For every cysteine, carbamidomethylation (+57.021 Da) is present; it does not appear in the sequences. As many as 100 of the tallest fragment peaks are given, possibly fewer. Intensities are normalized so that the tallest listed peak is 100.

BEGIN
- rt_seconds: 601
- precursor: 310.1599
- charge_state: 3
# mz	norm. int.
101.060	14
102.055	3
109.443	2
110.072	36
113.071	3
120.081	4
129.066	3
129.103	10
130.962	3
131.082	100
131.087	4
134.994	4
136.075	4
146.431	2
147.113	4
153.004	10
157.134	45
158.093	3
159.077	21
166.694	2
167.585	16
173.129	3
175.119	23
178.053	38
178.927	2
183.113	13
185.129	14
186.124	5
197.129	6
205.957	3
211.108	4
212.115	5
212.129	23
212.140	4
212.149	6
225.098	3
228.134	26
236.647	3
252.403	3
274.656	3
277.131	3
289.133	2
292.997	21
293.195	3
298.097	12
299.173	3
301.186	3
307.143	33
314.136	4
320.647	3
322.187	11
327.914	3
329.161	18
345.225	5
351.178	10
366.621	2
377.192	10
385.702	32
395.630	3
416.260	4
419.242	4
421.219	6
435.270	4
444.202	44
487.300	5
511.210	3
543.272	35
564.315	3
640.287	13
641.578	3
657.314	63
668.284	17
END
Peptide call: SALNVHCK (0.99)
Mods: only the fixed ones | Chemical formula: C38H65N13O12S | Monoisotopic mass: 927.4596 Da | Precursor error: -1.9 ppm | Measured neutral mass: 927.458 Da | Order taken from the database: none
Ions assigned: y1 +K at 147.113, y2 +C at 307.143, y3 +H at 444.202, y4 +V at 543.272, y5 +N at 657.314, y5 2+ at 329.161, y6 2+ +L at 385.702, y7 2+ +A at 421.219, b2 +SA at 159.077, y1-H2O at 129.103, y2-H2O at 289.133, y5-NH3 at 640.287, y5-NH3 2+ at 320.647, y6-NH3 2+ at 377.192, a2 at 131.082, int(AL-CO) at 157.134, int(AL) at 185.129, int(LN) at 228.134, int(HC) at 298.097, int(ALN) at 299.173, int(NVH) at 351.178, int(NVHC) at 511.210, H immonium at 110.072

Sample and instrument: The sample was sourced from Homo sapiens. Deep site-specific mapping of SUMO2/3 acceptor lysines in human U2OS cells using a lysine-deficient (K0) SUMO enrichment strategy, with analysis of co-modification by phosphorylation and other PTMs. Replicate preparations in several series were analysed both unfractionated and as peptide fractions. Sample details: strain: U2OS; material: cells; method: Q Exactive HF; fraction: F2. For digestion, trypsin was used. Fragmentation used: HCD.